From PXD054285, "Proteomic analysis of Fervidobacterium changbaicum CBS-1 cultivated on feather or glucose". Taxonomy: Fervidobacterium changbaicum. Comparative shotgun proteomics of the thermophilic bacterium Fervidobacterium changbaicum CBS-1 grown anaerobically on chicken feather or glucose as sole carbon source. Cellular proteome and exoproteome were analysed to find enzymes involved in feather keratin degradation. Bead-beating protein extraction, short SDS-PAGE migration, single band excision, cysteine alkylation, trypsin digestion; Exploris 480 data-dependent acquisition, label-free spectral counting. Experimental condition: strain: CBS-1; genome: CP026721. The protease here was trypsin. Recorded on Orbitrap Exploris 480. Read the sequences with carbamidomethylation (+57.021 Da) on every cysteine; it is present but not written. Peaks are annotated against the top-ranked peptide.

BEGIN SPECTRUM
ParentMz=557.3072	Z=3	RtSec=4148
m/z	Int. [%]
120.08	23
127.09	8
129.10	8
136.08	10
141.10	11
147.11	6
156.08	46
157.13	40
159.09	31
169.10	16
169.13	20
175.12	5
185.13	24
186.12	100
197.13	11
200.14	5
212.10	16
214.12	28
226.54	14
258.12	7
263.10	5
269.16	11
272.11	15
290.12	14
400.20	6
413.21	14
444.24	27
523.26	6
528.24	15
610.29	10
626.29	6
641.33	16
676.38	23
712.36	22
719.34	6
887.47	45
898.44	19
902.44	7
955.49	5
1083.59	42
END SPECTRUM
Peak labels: 147.11: y(1) +K, 676.38: y(5), 887.47: y(7) +PN, 444.24: y(7)(2+), 1083.59: y(9) +PV, 185.13: b(2) +AL, 129.10: y(1)-18, 157.13: a(2), 272.11: MSA-18 internal, 290.12: MSA internal, 120.08: imm F
Putative peptide: ALMSAIPVPNPEFRK - highly likely, 90%
Mods: none | Molecular formula: C76H124N20O20S | Calculated mass: 1668.9021 Da | Error: -1.4 ppm | Bonds covered: 5 of 14 | Protein match: Peptide ABC transporter ATP-binding protein (CBS1_10015, A0ABX5QU85) | Protein positions: 324-338 | Organism: Fervidobacterium changbaicum | Neutral mass: 1668.900 Da